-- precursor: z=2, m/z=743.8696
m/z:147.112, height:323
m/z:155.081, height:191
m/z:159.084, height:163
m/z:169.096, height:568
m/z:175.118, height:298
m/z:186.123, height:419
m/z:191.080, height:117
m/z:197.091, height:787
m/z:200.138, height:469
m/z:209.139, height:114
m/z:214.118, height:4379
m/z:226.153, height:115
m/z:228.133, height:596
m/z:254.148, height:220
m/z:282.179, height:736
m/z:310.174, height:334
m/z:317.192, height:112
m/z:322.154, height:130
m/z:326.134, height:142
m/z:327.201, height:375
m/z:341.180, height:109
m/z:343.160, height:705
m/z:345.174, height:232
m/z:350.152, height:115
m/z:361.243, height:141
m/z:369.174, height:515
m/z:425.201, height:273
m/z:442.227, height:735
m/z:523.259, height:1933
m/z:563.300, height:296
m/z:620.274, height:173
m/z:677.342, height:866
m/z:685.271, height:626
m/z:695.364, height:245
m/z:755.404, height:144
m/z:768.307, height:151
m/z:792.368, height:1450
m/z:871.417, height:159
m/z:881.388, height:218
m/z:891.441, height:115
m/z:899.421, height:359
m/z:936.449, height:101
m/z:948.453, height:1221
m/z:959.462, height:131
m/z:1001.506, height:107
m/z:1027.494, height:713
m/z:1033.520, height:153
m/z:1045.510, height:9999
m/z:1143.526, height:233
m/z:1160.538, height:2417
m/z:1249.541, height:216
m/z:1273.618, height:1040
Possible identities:
- VNIDPGVDNSDTLK	confident, 99%
Precursor mass error: -4.3 ppm | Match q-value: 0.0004 | From protein: Uncharacterized protein (AN1_LOCUS25040, A0A654GA03) | Location: 308-321 | Organism: Arabidopsis thaliana | Neutral mass: 1485.725 Da
Fragment assignments: {"147.112": "y(1)", "155.081": "internal PG", "186.123": "a(2)", "197.091": "b(2)-NH3", "200.138": "internal NI-CO", "214.118": "b(2)", "228.133": "internal NI", "254.148": "internal PGV", "310.174": "b(3)-NH3", "327.201": "b(3)", "343.160": "internal NID", "361.243": "y(3)", "369.174": "internal DPGV", "425.201": "b(4)-NH3", "442.227": "b(4)", "523.259": "y(10)++", "563.300": "y(5)", "677.342": "y(6)", "695.364": "b(7)", "792.368": "y(7)", "891.441": "y(8)", "948.453": "y(9)", "1027.494": "y(10)-H2O", "1045.510": "y(10)", "1160.538": "y(11)", "1273.618": "y(12)"}

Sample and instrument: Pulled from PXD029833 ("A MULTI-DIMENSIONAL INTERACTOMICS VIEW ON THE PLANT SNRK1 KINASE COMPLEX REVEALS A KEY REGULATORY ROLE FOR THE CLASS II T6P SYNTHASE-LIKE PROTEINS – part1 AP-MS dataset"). Origin (species): Arabidopsis thaliana. Digestion protease: trypsin.